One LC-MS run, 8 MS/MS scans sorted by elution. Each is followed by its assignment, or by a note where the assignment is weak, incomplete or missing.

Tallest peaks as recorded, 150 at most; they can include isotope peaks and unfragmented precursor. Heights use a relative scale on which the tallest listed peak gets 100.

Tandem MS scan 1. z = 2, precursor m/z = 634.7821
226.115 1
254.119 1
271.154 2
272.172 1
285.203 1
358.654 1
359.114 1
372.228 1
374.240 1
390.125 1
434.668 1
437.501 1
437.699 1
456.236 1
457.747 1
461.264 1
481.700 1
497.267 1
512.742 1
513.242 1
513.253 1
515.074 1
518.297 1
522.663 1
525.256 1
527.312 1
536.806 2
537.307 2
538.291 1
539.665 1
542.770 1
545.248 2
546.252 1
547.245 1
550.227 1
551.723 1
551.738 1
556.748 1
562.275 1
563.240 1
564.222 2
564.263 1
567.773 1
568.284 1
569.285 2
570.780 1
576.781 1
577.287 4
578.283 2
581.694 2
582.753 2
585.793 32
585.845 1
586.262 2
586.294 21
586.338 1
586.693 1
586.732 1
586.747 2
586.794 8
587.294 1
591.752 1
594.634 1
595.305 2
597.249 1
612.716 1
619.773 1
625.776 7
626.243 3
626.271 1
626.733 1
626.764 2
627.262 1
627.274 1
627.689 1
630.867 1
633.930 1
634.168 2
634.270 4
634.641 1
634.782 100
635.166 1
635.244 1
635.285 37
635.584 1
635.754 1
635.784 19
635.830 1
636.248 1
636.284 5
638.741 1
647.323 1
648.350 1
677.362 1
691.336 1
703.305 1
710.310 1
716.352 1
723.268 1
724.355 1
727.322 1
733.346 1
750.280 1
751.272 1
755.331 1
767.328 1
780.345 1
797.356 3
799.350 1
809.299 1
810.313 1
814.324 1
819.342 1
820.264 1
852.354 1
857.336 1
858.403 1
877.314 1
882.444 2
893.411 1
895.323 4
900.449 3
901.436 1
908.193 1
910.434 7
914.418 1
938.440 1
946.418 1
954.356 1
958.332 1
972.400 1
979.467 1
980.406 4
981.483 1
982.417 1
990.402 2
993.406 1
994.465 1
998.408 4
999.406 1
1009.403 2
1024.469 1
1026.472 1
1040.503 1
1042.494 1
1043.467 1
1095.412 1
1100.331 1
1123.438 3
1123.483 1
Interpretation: NRPS(ph)SEGSINK
Probability correct: 0.55
Close rivals: NRPSS(ph)EGSINK (0.40)
The peaks do not settle the modification site.
Source protein: Dual specificity protein phosphatase CDC14A (CDC14A, Q9UNH5)
Fragment ions for the first candidate:
374.24	y3
461.26	y4
518.30	y5
647.32	y6
998.41	y9
271.15	b2
751.27	b6
895.32	b8
716.35	y7-H2O
900.45	y9-H3PO4
980.41	y9-H2O
254.12	b2-NH3
710.31	b7-H3PO4
797.36	b8-H3PO4
877.31	b8-H2O
910.43	b9-H3PO4
990.40	b9-H2O
1024.47	b10-H3PO4
512.74	b10-H3PO4^2
585.79	prec-H3PO4^2
625.78	prec-H2O^2
634.78	prec^2
513.24	b10-H3PO4^2 M+1
586.29	prec-H3PO4^2 M+1
635.29	prec^2 M+1
635.78	prec^2 M+2
636.28	prec^2 M+3
999.41	y9 M+1

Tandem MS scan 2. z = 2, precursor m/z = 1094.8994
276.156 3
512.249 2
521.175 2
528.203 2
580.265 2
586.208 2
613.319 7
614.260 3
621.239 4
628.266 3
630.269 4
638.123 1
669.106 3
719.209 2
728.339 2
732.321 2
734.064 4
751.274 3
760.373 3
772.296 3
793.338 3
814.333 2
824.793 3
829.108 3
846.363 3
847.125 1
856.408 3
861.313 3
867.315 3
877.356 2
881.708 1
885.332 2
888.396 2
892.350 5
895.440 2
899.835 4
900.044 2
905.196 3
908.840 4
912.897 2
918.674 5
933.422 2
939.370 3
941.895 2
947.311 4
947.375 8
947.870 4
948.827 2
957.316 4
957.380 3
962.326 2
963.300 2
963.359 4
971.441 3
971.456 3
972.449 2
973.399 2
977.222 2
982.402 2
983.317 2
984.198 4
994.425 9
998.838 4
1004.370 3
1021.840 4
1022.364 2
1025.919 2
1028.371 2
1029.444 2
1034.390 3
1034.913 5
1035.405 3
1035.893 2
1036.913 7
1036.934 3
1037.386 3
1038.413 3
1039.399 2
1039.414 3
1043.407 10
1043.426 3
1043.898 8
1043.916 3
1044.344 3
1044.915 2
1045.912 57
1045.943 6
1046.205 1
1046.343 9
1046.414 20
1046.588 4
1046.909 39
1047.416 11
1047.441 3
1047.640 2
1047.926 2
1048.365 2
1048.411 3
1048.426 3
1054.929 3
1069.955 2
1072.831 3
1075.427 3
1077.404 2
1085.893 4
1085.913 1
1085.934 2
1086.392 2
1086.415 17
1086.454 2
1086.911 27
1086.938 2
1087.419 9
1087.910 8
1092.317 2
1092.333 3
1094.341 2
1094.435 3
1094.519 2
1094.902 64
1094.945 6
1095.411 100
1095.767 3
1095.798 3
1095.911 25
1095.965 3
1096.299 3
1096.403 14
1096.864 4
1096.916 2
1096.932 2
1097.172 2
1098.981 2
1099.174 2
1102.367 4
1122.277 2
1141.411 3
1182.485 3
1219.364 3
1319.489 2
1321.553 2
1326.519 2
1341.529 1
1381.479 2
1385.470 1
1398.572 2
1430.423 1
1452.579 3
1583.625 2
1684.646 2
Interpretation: LVREDENDAS(ph)DDEDDDEK
Probability correct: 0.90
Matched intensity: 39% | Source protein: PAX3- and PAX7-binding protein 1 (PAXBP1, Q9Y5B6)
Fragment ions:
276.16	y2
621.24	y5
613.32	b5
856.41	b7
971.44	b8
899.84	b15^2
957.32	b16^2
1021.84	b17^2
962.33	y8-H2O
963.30	y8-NH3
1430.42	y12-NH3
1341.53	b12-H3PO4
948.83	b16-NH3^2
1045.91	prec-H3PO4^2
1085.89	prec-H2O^2
1094.90	prec^2
972.45	b8 M+1
1086.39	prec-H2O^2 M+1
1095.41	prec^2 M+1
1095.91	prec^2 M+2
1096.40	prec^2 M+3

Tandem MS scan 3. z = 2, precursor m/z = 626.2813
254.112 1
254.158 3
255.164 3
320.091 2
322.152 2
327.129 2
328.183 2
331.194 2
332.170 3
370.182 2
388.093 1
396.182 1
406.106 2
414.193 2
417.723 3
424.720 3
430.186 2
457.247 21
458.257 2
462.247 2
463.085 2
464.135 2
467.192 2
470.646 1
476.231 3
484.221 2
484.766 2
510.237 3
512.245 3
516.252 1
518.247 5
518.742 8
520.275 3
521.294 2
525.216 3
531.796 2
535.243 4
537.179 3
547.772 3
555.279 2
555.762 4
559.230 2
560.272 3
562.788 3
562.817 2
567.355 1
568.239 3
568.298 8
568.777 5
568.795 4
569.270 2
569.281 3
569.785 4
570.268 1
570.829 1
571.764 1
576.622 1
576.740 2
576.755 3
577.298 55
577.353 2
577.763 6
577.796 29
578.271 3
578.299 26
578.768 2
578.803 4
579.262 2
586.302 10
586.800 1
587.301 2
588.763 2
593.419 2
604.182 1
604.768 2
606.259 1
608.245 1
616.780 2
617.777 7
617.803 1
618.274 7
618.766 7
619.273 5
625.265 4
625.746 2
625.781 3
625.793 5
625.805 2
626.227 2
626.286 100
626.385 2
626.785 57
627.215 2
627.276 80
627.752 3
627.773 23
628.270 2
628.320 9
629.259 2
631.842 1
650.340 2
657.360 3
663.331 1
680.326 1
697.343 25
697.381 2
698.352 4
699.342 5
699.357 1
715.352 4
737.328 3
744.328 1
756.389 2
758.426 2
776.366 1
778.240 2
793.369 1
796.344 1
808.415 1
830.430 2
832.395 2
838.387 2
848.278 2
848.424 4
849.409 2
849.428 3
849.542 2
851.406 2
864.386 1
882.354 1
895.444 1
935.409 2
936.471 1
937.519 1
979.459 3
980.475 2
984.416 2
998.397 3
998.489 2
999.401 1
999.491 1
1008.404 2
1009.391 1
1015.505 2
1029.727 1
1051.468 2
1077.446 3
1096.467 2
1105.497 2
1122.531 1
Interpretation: RPC(cam)TIS(ph)PGQR
Probability correct: 0.98
Matched intensity: 27% | Source protein: Protein CBFA2T1 (RUNX1T1, Q06455)
Fragment ions:
457.25	y4
737.33	y6
838.39	y7
998.40	y8
254.16	b2
414.19	b3
628.32	b5
1077.45	b9
396.18	b3-H2O
697.34	b6-H3PO4
851.41	b8-H3PO4
979.46	b9-H3PO4
577.30	prec-H3PO4^2
617.78	prec-NH3^2
577.80	prec-H3PO4^2 M+1
578.30	prec-H3PO4^2 M+2
578.80	prec-H3PO4^2 M+3
618.27	prec-NH3^2 M+1
698.35	b6-H3PO4 M+1
699.36	b6-H3PO4 M+2
999.40	y8 M+1

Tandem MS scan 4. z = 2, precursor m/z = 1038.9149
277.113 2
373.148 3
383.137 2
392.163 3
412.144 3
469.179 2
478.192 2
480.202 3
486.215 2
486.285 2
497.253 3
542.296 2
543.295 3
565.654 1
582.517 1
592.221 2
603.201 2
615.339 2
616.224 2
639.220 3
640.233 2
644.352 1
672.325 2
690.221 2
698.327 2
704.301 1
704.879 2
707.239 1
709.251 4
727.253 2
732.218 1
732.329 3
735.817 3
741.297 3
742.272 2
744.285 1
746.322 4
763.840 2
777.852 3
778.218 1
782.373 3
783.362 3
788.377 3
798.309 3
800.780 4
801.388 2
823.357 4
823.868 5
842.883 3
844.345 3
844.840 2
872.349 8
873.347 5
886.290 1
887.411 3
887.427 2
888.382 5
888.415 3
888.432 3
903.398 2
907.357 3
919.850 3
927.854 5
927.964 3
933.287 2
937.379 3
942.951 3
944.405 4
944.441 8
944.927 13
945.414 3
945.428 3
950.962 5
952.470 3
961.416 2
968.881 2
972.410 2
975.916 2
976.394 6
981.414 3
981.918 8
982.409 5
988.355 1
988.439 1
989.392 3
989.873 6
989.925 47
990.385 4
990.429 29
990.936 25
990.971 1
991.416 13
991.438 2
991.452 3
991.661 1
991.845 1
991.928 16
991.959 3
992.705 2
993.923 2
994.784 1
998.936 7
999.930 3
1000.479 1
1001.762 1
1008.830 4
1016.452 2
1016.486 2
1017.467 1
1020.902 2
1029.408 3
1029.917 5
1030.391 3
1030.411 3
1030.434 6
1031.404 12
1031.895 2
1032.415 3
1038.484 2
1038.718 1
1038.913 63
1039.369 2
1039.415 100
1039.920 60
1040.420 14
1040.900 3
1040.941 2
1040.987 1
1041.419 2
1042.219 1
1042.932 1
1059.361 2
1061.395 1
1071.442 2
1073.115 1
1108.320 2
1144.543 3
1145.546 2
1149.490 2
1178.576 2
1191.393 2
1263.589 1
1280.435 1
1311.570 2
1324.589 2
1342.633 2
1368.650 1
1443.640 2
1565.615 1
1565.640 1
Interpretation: GFEGSC(cam)S(ph)QKESEEGNPVR
Probability correct: 0.80
Close rivals: GFEGS(ph)C(cam)SQKESEEGNPVR (0.05)
The peaks do not settle the modification site.
Source protein: 17S U2 SnRNP complex component HTATSF1 (HTATSF1, O43719)
Fragment ions for the first candidate:
542.30	y5
887.43	y8
1016.45	y9
1144.54	y10
872.35	y15^2
478.19	b5
933.29	b8
639.22	b11^2
782.37	y7-H2O
783.36	y7-NH3
823.36	y15-H3PO4^2
927.85	y16-H2O^2
961.42	y17-H3PO4^2
373.15	b4-H2O
707.24	b7-H3PO4
989.93	prec-H3PO4^2
1029.92	prec-H2O^2
1030.39	prec-NH3^2
1038.91	prec^2
990.43	prec-H3PO4^2 M+1
990.94	prec-H3PO4^2 M+2
991.44	prec-H3PO4^2 M+3
1030.41	prec-H2O^2 M+1
1039.42	prec^2 M+1
1039.92	prec^2 M+2
1040.42	prec^2 M+3
1145.55	y10 M+1

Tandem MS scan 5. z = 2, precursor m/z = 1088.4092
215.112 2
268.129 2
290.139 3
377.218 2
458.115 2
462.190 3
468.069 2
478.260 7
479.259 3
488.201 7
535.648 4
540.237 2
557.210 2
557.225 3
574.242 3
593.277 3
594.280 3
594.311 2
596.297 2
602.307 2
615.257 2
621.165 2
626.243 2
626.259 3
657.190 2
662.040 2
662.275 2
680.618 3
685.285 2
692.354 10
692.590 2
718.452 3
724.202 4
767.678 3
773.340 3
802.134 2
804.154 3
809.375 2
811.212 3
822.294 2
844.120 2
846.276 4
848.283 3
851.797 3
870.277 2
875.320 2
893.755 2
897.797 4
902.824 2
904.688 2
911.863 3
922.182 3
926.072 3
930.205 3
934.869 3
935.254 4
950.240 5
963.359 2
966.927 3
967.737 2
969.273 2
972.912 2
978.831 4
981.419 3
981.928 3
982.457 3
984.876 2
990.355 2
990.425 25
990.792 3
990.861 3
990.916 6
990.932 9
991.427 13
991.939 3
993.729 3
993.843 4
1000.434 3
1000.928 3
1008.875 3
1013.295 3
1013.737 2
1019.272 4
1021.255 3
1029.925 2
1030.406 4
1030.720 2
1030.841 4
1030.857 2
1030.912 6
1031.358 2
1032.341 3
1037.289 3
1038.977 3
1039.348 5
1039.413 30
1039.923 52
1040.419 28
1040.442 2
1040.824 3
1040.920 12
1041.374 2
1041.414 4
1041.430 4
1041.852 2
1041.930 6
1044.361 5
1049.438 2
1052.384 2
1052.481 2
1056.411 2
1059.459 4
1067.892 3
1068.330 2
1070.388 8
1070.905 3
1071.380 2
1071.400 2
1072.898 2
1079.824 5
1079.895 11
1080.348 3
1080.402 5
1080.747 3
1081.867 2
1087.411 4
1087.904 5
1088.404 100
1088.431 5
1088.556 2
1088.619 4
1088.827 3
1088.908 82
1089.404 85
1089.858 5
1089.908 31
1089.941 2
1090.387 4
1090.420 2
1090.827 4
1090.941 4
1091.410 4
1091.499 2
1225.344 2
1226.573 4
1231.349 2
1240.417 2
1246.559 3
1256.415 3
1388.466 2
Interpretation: KEDDS(ph)S(ph)QSSTC(cam)VVDTTTR
Probability correct: 0.75
Close rivals: KEDDS(ph)SQS(ph)STC(cam)VVDTTTR (0.05); other (0.20)
The peaks do not settle the modification site.
Fragment ions for the first candidate:
377.22	y3
478.26	y4
593.28	y5
692.35	y6
1226.57	y11
488.20	b4
950.24	b7
1037.29	b8
1225.34	b10
557.23	b5-H3PO4
1019.27	b8-H2O
1039.41	prec-H3PO4^2
1079.90	prec-NH3^2
1088.40	prec^2
479.26	y4 M+1
1039.92	prec-H3PO4^2 M+1
1040.42	prec-H3PO4^2 M+2
1040.92	prec-H3PO4^2 M+3
1080.40	prec-NH3^2 M+1

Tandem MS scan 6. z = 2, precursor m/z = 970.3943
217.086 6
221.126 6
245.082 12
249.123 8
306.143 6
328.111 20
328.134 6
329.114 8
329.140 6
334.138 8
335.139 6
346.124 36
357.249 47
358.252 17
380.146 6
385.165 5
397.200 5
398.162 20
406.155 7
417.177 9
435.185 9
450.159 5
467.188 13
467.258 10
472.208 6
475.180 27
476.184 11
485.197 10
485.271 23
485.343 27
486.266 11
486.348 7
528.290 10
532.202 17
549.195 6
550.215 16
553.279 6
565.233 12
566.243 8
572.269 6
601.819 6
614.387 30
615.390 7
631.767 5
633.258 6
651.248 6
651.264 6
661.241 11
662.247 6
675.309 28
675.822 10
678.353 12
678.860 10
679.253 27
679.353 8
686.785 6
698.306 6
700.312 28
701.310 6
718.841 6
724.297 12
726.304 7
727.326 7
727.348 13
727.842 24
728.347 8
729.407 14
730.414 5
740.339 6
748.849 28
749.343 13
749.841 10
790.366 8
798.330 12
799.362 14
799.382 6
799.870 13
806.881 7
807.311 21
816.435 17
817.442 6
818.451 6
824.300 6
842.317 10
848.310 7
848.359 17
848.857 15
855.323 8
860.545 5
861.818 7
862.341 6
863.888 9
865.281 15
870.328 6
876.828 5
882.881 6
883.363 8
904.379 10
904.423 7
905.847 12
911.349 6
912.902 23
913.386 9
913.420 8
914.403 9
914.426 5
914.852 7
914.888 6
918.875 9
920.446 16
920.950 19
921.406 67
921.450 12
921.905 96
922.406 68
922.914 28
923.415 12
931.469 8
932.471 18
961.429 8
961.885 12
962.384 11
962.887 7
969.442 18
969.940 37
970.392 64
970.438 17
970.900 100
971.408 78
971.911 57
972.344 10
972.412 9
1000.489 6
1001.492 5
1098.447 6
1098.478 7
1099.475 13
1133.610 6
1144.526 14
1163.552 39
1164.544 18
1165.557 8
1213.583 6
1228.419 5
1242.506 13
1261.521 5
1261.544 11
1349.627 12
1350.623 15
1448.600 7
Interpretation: DETFGEYS(ph)DSDEKPLK
Probability correct: 0.99
Matched intensity: 58% | Source protein: Neural cell adhesion molecule L1-like protein (CHL1, O00533)
Fragment ions:
357.25	y3
485.34	y4
614.39	y5
729.41	y6
816.44	y7
931.47	y8
1098.48	y9
1261.54	y10
724.30	y12^2
848.36	y14^2
346.12	b3
550.22	b5
679.25	b6
842.32	b7
1000.49	y9-H3PO4
1163.55	y10-H3PO4
686.79	y11-H2O^2
1349.63	y12-H3PO4
675.31	y12-H3PO4^2
748.85	y13-H3PO4^2
799.38	y14-H3PO4^2
863.89	y15-H3PO4^2
904.38	y15-NH3^2
328.11	b3-H2O
475.18	b4-H2O
532.20	b5-H2O
661.24	b6-H2O
824.30	b7-H2O
911.35	b8-H3PO4
1228.42	b11-H3PO4
217.09	a2
651.26	a6
921.41	prec-H3PO4^2
961.89	prec-NH3^2
970.39	prec^2
221.13	int(TF-CO)
249.12	int(TF)
306.14	int(TFG)
334.14	int(FGE)
435.19	int(ETFG)
329.11	b3-H2O M+1
358.25	y3 M+1
476.18	b4-H2O M+1
486.35	y4 M+1
615.39	y5 M+1
662.25	b6-H2O M+1
730.41	y6 M+1
817.44	y7 M+1
848.86	y14^2 M+1
921.91	prec-H3PO4^2 M+1
922.41	prec-H3PO4^2 M+2
922.91	prec-H3PO4^2 M+3
962.38	prec-NH3^2 M+1
962.89	prec-NH3^2 M+2
970.90	prec^2 M+1
971.41	prec^2 M+2
971.91	prec^2 M+3
1001.49	y9-H3PO4 M+1
1350.62	y12-H3PO4 M+1

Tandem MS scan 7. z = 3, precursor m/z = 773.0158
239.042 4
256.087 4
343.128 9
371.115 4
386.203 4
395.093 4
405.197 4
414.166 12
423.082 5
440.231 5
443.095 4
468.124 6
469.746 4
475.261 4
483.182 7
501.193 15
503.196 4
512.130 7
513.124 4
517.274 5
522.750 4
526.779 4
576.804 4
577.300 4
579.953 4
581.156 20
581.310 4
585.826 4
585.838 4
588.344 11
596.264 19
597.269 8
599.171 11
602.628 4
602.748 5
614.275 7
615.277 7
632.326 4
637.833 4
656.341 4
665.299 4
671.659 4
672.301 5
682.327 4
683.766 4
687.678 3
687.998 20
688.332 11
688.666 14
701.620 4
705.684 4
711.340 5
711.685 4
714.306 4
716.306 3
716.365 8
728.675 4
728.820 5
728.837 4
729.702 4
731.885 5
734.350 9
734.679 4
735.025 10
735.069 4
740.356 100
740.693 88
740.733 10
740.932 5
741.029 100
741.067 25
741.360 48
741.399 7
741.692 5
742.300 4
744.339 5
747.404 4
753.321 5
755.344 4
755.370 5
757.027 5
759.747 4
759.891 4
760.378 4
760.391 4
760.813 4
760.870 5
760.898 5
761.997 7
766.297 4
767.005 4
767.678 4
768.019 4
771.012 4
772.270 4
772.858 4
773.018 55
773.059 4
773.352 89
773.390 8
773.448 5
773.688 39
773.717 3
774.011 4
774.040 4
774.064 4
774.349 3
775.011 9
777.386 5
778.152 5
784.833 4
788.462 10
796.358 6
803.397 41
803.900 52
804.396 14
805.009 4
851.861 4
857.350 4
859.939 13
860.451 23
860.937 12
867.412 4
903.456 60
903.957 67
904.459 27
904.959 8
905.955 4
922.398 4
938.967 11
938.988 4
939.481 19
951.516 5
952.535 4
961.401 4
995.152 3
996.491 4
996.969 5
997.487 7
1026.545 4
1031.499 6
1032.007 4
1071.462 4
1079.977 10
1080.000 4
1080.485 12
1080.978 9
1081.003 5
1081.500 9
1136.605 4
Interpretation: S(ph)ASDASISSGTHGQYSILQTAR
Probability correct: 0.65
Close rivals: SAS(ph)DASISSGTHGQYSILQTAR (0.35)
The peaks do not settle the modification site.
Source protein: Synaptojanin-2 (SYNJ2, O15056)
Fragment ions for the first candidate:
475.26	y4
588.34	y5
788.46	y7
951.52	y8
1136.61	y10
716.37	y13^2
759.89	y14^2
803.40	y15^2
859.94	y16^2
903.46	y17^2
938.97	y18^2
996.49	y19^2
239.04	b2
512.13	b5
599.17	b6
683.77	b14^2
1031.50	y20-NH3^2
343.13	b4-H3PO4
423.08	b4-H2O
414.17	b5-H3PO4
501.19	b6-H3PO4
581.16	b6-H2O
614.28	b7-H3PO4
716.31	b15-H3PO4^2
740.36	prec-H3PO4^3
767.01	prec-H2O^3
773.02	prec^3
740.69	prec-H3PO4^3 M+1
741.03	prec-H3PO4^3 M+2
741.36	prec-H3PO4^3 M+3
760.39	y14^2 M+1
760.90	y14^2 M+2
773.35	prec^3 M+1
773.69	prec^3 M+2
803.90	y15^2 M+1
804.40	y15^2 M+2
903.96	y17^2 M+1
904.46	y17^2 M+2
904.96	y17^2 M+3
1032.01	y20-NH3^2 M+1

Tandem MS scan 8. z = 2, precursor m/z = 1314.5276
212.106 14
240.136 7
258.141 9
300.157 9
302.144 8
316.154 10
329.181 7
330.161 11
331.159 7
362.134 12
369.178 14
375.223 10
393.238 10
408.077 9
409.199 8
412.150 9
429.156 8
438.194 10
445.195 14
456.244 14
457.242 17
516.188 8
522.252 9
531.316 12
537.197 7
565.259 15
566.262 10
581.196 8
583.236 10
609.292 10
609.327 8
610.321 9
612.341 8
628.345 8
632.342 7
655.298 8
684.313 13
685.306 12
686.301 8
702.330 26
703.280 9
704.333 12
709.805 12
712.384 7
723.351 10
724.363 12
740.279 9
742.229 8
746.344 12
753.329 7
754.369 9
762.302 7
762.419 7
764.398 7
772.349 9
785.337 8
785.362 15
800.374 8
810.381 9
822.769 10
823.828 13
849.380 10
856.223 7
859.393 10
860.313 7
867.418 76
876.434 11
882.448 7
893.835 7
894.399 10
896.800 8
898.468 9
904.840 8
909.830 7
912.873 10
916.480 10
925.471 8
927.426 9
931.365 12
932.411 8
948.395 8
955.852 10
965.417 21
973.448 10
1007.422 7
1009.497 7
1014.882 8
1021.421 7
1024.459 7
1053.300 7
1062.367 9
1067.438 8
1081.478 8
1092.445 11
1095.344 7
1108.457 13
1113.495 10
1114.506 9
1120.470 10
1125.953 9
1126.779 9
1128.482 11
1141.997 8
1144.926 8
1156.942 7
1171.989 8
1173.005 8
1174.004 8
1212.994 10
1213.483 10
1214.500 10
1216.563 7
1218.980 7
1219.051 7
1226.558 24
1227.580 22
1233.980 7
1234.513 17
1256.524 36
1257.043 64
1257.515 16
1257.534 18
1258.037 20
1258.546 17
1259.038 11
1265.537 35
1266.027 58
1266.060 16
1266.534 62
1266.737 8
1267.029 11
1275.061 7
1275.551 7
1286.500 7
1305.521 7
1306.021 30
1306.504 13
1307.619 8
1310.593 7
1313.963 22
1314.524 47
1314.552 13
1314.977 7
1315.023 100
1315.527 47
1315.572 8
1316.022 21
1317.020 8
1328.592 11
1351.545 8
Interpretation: DSLEKESSDDDT(ph)PFDGSNYLADK
Probability correct: 0.40
Close rivals: DSLEKESS(ph)DDDTPFDGSNYLADK (0.30); DSLEKES(ph)SDDDTPFDGSNYLADK (0.20)
The peaks do not settle the modification site.
Source protein: C-myc promoter-binding protein (DENND4A, Q7Z401)
Fragment ions for the first candidate:
609.33	y5
867.42	y8
1226.56	y11
1092.45	y19^2
1156.94	y20^2
1257.04	y22^2
316.15	b3
445.20	b4
702.33	b6
823.83	b14^2
909.83	b16^2
965.42	y9-NH3
655.30	y12-H3PO4^2
684.31	b6-H2O
685.31	b6-NH3
772.35	b7-NH3
1265.54	prec-H3PO4^2
1305.52	prec-H2O^2
1306.02	prec-NH3^2
300.16	int(LAD)
1257.53	y22^2 M+1
1258.04	y22^2 M+2
1258.55	y22^2 M+3
1266.03	prec-H3PO4^2 M+1
1266.53	prec-H3PO4^2 M+2
1267.03	prec-H3PO4^2 M+3

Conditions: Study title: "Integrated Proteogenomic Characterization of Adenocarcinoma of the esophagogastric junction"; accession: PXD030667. Species: Homo sapiens. Protease: trypsin. Which instrument? autoflex.